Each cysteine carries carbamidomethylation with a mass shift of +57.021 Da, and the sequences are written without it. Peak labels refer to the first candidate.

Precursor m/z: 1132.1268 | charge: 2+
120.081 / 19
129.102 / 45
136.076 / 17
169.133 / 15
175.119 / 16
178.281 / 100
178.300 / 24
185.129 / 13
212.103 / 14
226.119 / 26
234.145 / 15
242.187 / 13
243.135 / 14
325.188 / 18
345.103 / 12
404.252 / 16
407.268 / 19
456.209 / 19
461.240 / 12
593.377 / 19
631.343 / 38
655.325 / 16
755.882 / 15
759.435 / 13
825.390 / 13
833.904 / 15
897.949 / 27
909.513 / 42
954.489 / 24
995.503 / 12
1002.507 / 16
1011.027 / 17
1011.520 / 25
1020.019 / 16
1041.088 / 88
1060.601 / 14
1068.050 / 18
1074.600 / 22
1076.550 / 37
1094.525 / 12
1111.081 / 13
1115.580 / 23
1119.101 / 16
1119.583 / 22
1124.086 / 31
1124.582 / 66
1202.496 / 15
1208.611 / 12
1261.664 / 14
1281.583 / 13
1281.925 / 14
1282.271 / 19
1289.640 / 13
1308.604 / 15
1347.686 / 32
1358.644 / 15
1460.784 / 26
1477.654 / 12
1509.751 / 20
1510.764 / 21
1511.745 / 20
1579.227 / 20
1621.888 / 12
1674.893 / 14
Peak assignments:
234.145	y2
404.252	y4
759.435	y9
185.129	b2
129.102	y1-H2O
120.081	immonium F
Putative IDs:
* ALFDPVSFSKDLLAGGVAAAVSK (confidence 60%)
Precursor neutral mass: 2262.239 Da

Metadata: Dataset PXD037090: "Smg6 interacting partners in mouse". Organism(s): Mus musculus. Sample conditions: material: chromatoid body from testis; genotype: control (Smg6 floxed, Ngn3-Cre negative); extract: DDX4 immunoprecipitation (chromatoid body isolation). Digestion protease: trypsin. Acquisition details: instrument LTQ Orbitrap Elite, fragmentation HCD.